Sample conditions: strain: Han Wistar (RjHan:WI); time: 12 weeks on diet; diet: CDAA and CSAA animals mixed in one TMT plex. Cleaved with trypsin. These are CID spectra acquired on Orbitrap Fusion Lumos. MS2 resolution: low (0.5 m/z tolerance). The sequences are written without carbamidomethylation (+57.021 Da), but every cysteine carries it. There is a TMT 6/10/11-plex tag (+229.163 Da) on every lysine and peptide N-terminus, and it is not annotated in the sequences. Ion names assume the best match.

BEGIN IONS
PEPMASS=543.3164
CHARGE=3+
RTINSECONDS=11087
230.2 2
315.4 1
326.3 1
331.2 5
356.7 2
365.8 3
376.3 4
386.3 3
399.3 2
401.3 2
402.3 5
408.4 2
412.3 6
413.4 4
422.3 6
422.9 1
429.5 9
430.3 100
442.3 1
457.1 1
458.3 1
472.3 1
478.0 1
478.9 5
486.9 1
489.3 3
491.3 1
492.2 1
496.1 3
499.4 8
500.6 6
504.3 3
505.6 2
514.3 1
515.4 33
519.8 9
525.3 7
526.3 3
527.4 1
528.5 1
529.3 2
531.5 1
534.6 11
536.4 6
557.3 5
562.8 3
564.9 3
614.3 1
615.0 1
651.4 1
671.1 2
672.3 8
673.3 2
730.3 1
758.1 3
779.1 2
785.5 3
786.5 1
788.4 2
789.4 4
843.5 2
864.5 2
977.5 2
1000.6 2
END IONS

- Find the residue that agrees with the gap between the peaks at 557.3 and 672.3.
  A difference of 115.0 is observed; it matches aspartate (D), residue mass 115.0.

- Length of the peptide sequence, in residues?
  Peptide length = 12 residues.

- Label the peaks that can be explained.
  401.3 = y3 +ILR, 557.3 = y5 +GV, 672.3 = y6 +D, 785.5 = y7 +L, 365.8 = b4++, 843.5 = b5 +L, 422.3 = b5++, 478.9 = b6++ +L, 536.4 = b7++ +D, 564.9 = b8++ +G, 673.3 = y6 13C, 786.5 = y7 13C

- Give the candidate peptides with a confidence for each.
  HFDTLLDGVILR
Certainty: very strong, 99%
Competing matches: none

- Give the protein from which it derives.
  3'-phosphoadenosine 5'-phosphosulfate synthase 2 (Papss2, F7FL77), residues 281 to 292.

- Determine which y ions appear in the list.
  y3, y5, y6 and y7.

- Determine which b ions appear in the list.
  b4, b5, b6, b7 and b8.

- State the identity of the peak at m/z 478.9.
  m/z 478.9 is assigned as b6++, that is, the first 6 residues (HFDTLL), charge 2+.